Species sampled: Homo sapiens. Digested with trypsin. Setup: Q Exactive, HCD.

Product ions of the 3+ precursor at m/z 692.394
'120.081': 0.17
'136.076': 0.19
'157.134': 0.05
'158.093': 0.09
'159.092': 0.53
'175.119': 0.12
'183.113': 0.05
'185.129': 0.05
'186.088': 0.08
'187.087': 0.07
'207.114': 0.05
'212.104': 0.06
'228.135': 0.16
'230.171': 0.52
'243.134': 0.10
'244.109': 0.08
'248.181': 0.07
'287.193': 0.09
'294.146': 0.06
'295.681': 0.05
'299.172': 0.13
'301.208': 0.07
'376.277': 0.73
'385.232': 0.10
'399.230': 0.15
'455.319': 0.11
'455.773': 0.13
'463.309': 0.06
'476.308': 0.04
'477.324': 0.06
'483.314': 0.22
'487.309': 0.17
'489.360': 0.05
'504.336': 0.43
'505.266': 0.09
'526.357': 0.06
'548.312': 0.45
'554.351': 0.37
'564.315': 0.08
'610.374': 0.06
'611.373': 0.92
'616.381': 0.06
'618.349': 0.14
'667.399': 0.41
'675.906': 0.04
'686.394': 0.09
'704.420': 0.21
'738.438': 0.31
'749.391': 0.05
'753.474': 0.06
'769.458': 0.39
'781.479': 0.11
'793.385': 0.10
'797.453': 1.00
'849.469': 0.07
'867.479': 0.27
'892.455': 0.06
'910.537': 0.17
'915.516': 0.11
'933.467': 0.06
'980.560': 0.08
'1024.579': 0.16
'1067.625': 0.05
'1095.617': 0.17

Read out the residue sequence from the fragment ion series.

Precursor m/z 692.394 at 3+ works out to 2074.160 Da neutral mass.

From the C-terminus, the y series, with water plus one proton (19.018) as its origin:
y1 376.277: +357.259 = K(+229.16)
y2 504.336: +128.059 = Q
y3 667.399: +163.063 = Y
y4 738.438: +71.039 = A
y5 867.479: +129.041 = E
y6 980.560: +113.081 = L/I
The gap from the last y ion to the whole peptide (MH+) is 1094.61, which corresponds to an unassigned stretch

Take a proton (1.007) as the start and read the b series from the N-terminus:
b1 287.193: +286.186 = G with the terminal +229.16
b3 483.314: +196.121 = possibly P + V
b4 554.351: +71.037 = A
b5 611.373: +57.022 = G
b6 797.453: +186.080 = W
b7 910.537: +113.084 = L/I
b8 1024.579: +114.042 = N
b9 1095.617: +71.038 = A

Result: (tmt)-G[gap 196.121]AGWLNALEAYQK(tmt), incomplete where a mass is shown. L is written for L/I.

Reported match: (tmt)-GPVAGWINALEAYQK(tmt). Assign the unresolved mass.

196.121: PV, 196.121 by calculation
Peptide mass: 2074.162 Da (calculated).

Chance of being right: 0.99
Assigned peaks:
ion	m/z
b_6	797.453
b_5	611.373
y_1	376.277
immonium W	159.092
tag ion	230.171
y_2	504.336
y_3	667.399
a_6	769.458
b_4	554.351
y_4	738.438
y_5	867.479
b_3	483.314
immonium Y	136.076
y_2-NH3	487.309
b_9	1095.617
b_7	910.537
b_8	1024.579
internal-IN	228.135
internal-INA	299.172
a_3	455.319
internal-LE	243.134
internal-NA-CO	158.093
b_1	287.193
prec-H2O+++	686.394
internal-GW	244.109
internal-NA	186.088
y_6	980.560
y_5-H2O	849.469
a_4	526.357
internal-AL-CO	157.134
internal-AL	185.129
a_9	1067.625